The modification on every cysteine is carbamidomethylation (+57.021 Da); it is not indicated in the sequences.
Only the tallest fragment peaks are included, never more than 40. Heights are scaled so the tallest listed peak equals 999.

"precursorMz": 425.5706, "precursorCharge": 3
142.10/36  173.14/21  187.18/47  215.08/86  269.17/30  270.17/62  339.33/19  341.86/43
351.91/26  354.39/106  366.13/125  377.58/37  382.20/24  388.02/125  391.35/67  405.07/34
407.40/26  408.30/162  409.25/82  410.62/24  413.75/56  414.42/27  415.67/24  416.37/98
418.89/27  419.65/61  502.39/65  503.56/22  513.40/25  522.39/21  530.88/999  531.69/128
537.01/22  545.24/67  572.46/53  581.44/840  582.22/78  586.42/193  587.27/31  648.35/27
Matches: {"ITGHLAHELQR": 0.99}
Mods: none
Mass error: +0.7 ppm
Intensity explained: 65%
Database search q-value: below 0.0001
Measured neutral mass: 1273.690 Da
Fragment ions: {"a2": 187.18, "b2": 215.08, "y5(2+)": 341.86, "y9(3+)": 354.39, "b7(2+)": 366.13, "y10(3+)": 388.02, "y3": 416.37, "y8(2+)": 502.39, "b5": 522.39, "y9(2+)": 530.88, "y4": 545.24, "y10(2+)": 581.44}

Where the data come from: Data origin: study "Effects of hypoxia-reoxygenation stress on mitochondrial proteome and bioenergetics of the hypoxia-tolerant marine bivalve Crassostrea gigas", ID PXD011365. The origin of the sample is Magallana gigas. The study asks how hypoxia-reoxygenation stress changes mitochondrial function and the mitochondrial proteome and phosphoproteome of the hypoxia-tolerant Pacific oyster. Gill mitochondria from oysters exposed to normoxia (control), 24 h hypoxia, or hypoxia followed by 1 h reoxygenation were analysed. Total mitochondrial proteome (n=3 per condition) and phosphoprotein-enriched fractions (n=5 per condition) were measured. Sample details: material: gill mitochondria; extract: phosphoprotein-enriched mitochondrial proteins. Enzyme used for proteolysis: trypsin. Peptides were fragmented with CID. Fragment tolerance: 0.5 m/z.